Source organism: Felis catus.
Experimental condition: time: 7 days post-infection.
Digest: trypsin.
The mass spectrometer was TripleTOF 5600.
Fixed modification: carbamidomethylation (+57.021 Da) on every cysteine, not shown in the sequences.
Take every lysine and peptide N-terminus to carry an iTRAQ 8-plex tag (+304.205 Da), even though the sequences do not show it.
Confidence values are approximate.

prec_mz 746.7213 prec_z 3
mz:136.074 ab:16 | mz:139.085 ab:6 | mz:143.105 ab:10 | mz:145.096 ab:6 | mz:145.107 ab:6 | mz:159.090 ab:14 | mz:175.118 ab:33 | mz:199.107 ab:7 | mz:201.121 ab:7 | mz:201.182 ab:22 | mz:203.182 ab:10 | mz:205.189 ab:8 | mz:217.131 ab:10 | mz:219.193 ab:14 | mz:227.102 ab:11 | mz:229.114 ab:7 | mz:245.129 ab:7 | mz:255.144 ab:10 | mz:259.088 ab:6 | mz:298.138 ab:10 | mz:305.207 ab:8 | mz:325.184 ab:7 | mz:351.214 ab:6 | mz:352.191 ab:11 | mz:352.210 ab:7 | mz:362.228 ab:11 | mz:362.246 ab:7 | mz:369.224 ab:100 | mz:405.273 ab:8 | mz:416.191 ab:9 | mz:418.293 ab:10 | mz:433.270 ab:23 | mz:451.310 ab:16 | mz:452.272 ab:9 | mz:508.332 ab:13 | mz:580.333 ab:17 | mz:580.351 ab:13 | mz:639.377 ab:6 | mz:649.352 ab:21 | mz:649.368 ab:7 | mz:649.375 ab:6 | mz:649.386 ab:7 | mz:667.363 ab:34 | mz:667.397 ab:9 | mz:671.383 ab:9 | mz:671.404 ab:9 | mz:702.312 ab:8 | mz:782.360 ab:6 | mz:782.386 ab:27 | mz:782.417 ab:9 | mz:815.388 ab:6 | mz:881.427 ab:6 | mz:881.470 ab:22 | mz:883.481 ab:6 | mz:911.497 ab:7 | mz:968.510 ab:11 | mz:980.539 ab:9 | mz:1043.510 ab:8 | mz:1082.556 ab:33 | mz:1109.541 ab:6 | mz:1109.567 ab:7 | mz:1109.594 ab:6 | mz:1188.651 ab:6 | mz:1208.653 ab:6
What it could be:
#1 GAFSPFGNIIDLSMDPPR 99%
Modified residues: only the fixed ones
Molecular formula: C94[13C]7H156N25[15N]O29S
Matched intensity: 43%
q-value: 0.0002
Protein match: Negative elongation factor E (NELFE, A0ABI7YT50)
Protein positions: 285-302
Species: Felis catus
Neutral mass: 2237.142 Da
Residues whose order the peaks leave open: P5-F6, I10-D11, S13-D15
Ion assignments: 175.118 -> y1, 369.224 -> y3, 702.312 -> y6, 815.388 -> y7, 1043.510 -> y9, 362.228 -> b1, 433.270 -> b2, 580.333 -> b3, 667.363 -> b4, 911.497 -> b6, 968.510 -> b7, 1082.556 -> b8, 255.144 -> y2-17, 351.214 -> y3-18, 352.191 -> y3-17, 649.368 -> b4-18, 405.273 -> a2, 416.191 -> internal PFGN